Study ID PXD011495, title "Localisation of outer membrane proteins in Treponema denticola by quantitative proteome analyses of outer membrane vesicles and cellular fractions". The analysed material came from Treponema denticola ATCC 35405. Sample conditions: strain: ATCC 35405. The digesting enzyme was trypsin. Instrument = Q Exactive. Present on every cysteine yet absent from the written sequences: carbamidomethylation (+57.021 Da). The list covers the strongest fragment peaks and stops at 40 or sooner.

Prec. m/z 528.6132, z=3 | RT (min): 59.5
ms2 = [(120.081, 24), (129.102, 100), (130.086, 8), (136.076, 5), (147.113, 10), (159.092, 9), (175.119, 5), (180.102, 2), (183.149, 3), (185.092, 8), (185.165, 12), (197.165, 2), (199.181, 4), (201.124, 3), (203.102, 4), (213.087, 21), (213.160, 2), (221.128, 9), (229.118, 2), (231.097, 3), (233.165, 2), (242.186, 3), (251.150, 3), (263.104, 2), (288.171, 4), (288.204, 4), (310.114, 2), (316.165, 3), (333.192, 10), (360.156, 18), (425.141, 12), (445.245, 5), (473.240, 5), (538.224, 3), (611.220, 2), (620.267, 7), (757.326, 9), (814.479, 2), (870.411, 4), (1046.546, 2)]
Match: LKPDFIIHGDDWK - 0.99
Mods: none
Elemental formula: C75H110N18O20
Monoisotopic mass: 1582.8144 Da
Explained intensity: 65%
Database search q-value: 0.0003
Protein: phosphoenolpyruvate mutase (TDE_1413, Q73MU4)
Position in protein: 83-95
Observed mass: 1582.818 Da
Peak annotations:
129.10: y1-H2O
120.08: imm. F
360.16: internal-PDF
425.14: internal-HGDD
333.19: y2
147.11: y1
159.09: imm. W
757.33: y6
130.09: y1-NH3
620.27: y5
473.24: internal-PDFI
870.41: y7
242.19: b2
316.17: y2-NH3
310.11: internal-HGD